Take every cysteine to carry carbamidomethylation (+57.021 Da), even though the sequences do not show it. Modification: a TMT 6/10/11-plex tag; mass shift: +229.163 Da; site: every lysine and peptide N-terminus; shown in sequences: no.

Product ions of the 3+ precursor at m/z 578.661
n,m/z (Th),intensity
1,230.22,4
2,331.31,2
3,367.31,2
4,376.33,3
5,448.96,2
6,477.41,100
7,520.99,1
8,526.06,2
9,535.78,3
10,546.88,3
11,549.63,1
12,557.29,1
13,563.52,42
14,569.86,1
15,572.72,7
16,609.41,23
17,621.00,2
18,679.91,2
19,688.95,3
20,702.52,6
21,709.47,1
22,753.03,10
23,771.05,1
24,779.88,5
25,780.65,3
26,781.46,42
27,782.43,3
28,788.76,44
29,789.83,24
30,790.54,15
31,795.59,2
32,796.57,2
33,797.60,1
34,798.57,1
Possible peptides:
#1 TYDGDGYKK, 0.99
Mods: only the fixed ones | Intensity explained: 61% | Bond coverage: 4 of 8 | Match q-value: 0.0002 | Protein match: Diphosphoinositol polyphosphate phosphohydrolase 1 (NUDT3, O95989) | Protein positions: 11-19
Fragment annotation: 376.33 -> y1+, 477.41 -> y4++, 526.06 -> y5-H2O++, 563.52 -> y6++, 609.41 -> b3+, 679.91 -> b8++, 702.52 -> y8++, 781.46 -> b5+, 782.43 -> b5+ isotope

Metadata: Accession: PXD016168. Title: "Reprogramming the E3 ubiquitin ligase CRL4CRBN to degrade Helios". The sample was taken from Homo sapiens. The peptides result from digestion with trypsin. How were the spectra acquired? On Orbitrap Fusion Lumos, using CID. Fragment m/z values are accurate only to about 0.5.